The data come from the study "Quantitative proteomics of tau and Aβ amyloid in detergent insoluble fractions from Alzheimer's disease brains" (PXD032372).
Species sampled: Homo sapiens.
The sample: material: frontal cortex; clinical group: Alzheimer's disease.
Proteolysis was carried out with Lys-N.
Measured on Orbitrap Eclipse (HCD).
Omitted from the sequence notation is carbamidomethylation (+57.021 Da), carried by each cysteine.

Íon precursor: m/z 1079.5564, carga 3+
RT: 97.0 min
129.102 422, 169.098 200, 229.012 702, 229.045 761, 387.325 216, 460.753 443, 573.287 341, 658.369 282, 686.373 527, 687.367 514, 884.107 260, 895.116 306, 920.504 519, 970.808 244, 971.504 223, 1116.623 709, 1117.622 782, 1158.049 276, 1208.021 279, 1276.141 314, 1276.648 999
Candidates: {"KSEVEIPATVTAFVFEEDGAPVPALRQHAQ": "uncertain, 60%"}
Neutral mass: 3235.647 Da
Peak labels: {"y8": 920.504, "y8 2+": 460.753, "y10 +PV": 1116.623, "y24 2+": 1276.141, "b5": 573.287, "b6 +I": 686.373, "b13 2+": 687.367, "y10 iso1": 1117.622}